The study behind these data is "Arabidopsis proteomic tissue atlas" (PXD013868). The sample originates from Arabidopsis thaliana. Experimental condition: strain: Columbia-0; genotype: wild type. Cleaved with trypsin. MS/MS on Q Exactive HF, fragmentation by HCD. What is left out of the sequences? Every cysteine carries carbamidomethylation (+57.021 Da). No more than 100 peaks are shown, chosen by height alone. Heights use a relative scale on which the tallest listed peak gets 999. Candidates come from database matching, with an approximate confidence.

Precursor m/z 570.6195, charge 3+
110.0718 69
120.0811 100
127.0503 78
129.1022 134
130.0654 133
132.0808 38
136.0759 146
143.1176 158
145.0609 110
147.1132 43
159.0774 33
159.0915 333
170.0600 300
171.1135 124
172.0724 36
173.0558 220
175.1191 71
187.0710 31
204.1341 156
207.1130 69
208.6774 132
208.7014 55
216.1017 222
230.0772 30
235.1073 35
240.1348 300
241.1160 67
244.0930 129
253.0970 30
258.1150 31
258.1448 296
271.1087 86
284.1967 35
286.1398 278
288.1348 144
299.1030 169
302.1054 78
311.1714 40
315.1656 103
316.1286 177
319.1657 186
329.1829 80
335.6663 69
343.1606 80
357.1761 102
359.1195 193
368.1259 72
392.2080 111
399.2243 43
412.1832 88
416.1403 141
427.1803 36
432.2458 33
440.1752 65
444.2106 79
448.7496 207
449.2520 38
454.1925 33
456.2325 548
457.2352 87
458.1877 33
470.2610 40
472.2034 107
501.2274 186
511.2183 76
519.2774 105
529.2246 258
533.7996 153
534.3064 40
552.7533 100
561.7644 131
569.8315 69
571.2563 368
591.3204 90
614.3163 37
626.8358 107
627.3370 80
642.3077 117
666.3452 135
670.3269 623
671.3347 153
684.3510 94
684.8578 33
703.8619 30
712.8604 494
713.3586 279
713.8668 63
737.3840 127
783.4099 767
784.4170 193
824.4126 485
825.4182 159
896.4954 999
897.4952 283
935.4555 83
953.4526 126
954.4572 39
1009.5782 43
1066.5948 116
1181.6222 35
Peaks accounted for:
y1	175.12
y4	456.23
y6	670.33
y6^2+	335.67
y7	783.41
y7^2+	392.21
y8	896.50
y8^2+	448.75
y9	1009.58
y10	1066.59
y10^2+	533.80
y11	1181.62
y11^2+	591.32
y12^2+	626.84
y13^2+	684.35
y14^2+	712.86
b2	173.06
b3	286.14
b4	343.16
b5	458.19
b6	529.22
b5-H2O	440.18
b6-H2O	511.22
a2	145.06
a3	258.14
a4	315.17
a6	501.23
internal GI-CO	143.12
internal DA-CO	159.08
internal GI	171.11
internal DA	187.07
internal GDA	244.09
internal GII	284.20
internal IGDA	357.18
internal GDAD	359.12
internal DGII	399.22
immonium H	110.07
y8^2+ isotope	449.25
y4 isotope	457.24
y10^2+ isotope	534.31
y12^2+ isotope	627.34
y6 isotope	671.33
y13^2+ isotope	684.86
y14^2+ isotope	713.36
y14^2+ 2nd isotope	713.87
y7 isotope	784.42
y8 isotope	897.50
Peptide: N[Deamidated]GIGDADGIIIVDHGSR
Posterior probability: 0.98
Chemical formula: C71H116N22O27 | Calculated monoisotopic mass: 1708.8380 Da | Intensity explained: 58% | Bonds covered: 12 of 16 | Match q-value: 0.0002 | Neutral mass: 1708.837 Da | Order not shown by the fragments: N1-G2, V12-D13, H14-S16